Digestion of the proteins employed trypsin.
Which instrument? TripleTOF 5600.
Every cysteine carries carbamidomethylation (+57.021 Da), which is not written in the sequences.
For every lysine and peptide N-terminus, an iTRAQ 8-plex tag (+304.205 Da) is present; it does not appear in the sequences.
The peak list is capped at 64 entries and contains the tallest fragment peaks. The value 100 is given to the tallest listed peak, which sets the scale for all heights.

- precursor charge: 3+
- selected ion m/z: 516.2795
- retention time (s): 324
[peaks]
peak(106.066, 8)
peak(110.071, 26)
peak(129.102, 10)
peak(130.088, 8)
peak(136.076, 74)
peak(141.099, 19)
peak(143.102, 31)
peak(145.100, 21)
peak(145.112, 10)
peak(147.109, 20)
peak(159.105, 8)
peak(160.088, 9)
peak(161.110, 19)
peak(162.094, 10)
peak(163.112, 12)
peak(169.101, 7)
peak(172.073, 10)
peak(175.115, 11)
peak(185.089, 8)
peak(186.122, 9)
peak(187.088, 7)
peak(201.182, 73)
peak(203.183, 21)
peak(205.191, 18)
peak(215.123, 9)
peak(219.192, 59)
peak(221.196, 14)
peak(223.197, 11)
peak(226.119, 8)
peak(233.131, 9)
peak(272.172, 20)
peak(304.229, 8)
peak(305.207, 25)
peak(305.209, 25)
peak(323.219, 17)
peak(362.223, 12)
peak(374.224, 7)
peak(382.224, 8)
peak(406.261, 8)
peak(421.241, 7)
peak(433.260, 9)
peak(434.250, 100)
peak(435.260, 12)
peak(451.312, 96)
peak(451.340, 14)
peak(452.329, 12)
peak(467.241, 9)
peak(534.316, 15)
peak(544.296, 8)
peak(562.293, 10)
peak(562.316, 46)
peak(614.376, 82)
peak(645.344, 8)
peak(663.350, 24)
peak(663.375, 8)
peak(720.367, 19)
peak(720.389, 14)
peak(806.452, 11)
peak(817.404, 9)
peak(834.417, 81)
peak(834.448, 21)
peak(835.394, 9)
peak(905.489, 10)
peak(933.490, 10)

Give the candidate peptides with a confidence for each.
EQTGNVYK, 99%

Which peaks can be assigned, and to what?
b1 434.25, y1 451.31, y2 614.38, b5 834.42, imm Y 136.08, b2 562.32, intact tag 305.21, b3 663.35, a2 534.32, b4 720.39, a6 905.49, b6 933.49, b5-NH3 817.40, a1 406.26, b3-H2O 645.34, b2-H2O 544.30

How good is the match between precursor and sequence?
Calculated m/z: 516.2944; error: -28.8 ppm.

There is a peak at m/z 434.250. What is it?
m/z 434.250 is b1: the first residue (E), charge 1+.

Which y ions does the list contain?
y1 and y2.

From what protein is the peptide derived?
ERBB-3 BINDING PROTEIN 1 (Ahy_B04g071034, A0A444ZJQ9), residues 59 to 66 (other genes whose proteins hold it: 1).